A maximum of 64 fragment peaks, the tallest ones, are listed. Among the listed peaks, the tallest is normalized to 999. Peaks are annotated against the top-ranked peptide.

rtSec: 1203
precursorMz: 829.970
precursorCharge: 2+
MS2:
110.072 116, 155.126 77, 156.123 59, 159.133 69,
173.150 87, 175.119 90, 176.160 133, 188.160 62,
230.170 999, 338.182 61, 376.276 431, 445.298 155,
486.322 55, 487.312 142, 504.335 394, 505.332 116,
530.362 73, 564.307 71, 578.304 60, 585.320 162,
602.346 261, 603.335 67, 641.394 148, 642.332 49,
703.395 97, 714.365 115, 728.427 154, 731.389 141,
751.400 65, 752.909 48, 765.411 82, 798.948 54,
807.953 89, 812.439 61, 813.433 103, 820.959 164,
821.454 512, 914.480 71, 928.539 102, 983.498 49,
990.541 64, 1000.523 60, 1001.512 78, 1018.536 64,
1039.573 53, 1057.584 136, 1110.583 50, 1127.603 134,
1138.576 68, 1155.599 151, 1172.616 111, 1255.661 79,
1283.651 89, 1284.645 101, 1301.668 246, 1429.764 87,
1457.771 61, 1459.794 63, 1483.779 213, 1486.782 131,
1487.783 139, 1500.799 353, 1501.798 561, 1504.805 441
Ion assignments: 376.276 = y1 +K[TMT6plex], 504.335 = y2 +Q, 641.394 = y3 +H, 728.427 = y4 +S, 928.539 = y6 +VT, 1057.584 = y7 +E, 1172.616 = y8 +D, 602.346 = b3 +[TMT6plex]-TRD, 731.389 = b4 +E, 1018.536 = b7 +VTS, 1155.599 = b8 +H, 578.304 = b8^2, 1283.651 = b9 +Q, 642.332 = b9^2, 486.322 = y2-H2O, 1039.573 = y7-H2O, 585.320 = b3-NH3, 714.365 = b4-NH3, 812.439 = b5-H2O, 813.433 = b5-NH3, 914.480 = b6-NH3, 1000.523 = b7-H2O, 1001.512 = b7-NH3, 1138.576 = b8-NH3, 703.395 = a4, 990.541 = a7, 1127.603 = a8, 1255.661 = a9, 820.959 = parent-H2O^2, 821.454 = parent-NH3^2, 110.072 = imm H, 230.170 = cleaved tag, 1284.645 = b9+i
Candidate: [TMT6plex]-TRDEVTSHQK[TMT6plex] [99%]
Monoisotopic mass: 1657.9153 Da
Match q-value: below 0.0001
Organism: Mus musculus

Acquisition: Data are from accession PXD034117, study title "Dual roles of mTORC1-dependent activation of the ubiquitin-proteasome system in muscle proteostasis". Biological source: Mus musculus. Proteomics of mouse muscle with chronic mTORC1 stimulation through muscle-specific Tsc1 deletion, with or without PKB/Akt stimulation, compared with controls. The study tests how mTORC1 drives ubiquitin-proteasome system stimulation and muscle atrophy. Sample conditions: material: skeletal muscle. Digestion of the proteins employed trypsin. Run on Q Exactive HF.